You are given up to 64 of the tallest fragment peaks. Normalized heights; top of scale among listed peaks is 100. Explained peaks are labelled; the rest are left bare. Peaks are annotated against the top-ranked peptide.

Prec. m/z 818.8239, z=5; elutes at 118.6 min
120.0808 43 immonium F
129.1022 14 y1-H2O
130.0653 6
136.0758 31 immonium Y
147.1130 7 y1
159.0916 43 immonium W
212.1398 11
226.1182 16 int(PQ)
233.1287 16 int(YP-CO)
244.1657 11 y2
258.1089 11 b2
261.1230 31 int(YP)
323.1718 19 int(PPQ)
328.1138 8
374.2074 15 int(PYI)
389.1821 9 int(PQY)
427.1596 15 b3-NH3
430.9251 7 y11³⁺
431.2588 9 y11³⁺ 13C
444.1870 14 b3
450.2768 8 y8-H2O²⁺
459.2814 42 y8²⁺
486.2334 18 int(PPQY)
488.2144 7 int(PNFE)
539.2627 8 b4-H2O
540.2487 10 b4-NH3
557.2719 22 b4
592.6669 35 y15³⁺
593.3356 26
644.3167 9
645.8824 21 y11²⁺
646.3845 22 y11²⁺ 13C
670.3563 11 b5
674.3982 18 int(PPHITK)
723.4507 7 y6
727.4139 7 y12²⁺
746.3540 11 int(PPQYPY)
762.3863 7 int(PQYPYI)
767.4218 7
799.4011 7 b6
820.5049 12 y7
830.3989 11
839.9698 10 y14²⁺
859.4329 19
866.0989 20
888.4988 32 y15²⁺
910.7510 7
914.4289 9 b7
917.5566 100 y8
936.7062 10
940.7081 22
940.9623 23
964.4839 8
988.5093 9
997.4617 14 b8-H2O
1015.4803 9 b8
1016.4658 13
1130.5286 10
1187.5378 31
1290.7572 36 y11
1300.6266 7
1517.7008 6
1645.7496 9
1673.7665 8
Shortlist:
- QEWLIEDTIGNWWRPNFEPPQYPYIPPHITKPK: strong
Formula: C196H277N47O50 | Monoisotopic mass: 4089.0577 Da | Error: +6.2 ppm | Intensity explained: 74% | From protein: Cleavage and polyadenylation specificity factor subunit 5 (LOC113508922, A0A7E5X3X5) | Taxon: Trichoplusia ni | Neutral mass: 4089.083 Da

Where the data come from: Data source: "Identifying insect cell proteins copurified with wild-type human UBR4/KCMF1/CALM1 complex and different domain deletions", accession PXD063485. The sample derives from Trichoplusia ni. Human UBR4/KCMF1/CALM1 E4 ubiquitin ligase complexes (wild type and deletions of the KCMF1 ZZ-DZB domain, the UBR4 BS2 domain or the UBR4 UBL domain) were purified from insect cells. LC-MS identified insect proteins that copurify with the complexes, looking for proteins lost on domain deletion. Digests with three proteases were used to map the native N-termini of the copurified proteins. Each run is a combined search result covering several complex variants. Sample conditions: strain: High Five cells; material: purified recombinant human UBR4/KCMF1/CALM1 complex with copurified insect proteins; extract: HisTrap affinity and size-exclusion purification. The protease used was trypsin. Acquisition details: instrument Orbitrap Exploris 480, fragmentation HCD.